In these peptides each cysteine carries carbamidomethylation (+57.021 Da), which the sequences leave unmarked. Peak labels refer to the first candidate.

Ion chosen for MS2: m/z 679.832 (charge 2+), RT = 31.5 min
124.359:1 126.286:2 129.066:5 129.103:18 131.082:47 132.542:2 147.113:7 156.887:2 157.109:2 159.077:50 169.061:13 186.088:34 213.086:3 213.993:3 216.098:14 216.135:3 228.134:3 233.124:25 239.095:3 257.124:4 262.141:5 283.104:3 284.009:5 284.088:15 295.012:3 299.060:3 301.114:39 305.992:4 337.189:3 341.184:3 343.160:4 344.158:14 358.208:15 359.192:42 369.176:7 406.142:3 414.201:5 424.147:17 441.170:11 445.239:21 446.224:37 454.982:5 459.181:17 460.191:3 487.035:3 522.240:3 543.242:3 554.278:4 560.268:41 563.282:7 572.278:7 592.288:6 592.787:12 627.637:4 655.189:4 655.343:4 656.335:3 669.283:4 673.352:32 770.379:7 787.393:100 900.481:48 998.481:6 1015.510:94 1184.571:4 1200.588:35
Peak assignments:
y7 787.39
y9 1015.51
b2 159.08
y8 900.48
a2 131.08
y3 359.19
y5 560.27
internal-GQD 301.11
y4 446.22
y11 1200.59
internal-GQ 186.09
y6 673.35
y1-18 129.10
b5 459.18
b4 344.16
b3 216.10
b5-18 441.17
y10-18^2 563.28
y1 147.11
y11-17^2 592.29
y9-17 998.48
internal-GQDI 414.20
y2 262.14
internal-AG 129.07
internal-DIN 343.16
y6-18 655.34
internal-AGQ 257.12
b7-17 669.28
internal-PN[Deamidated] 213.09
y3-18 341.18
y5-17 543.24
internal-IN 228.13
Best hit: SAGQDINLNSPN[Deamidated]K
Match confidence: strong
PTMs: deamidation on N12; Molecular formula: C55H91N17O23; Explained intensity: 78%; Bonds covered: 11 of 12; Protein match: Tumor protein D54 (TPD52L2, O43399); Protein positions: 3-15; Species: Homo sapiens; Neutral mass: 1357.649 Da

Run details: Origin (species): Homo sapiens. Spectra were acquired by HCD fragmentation.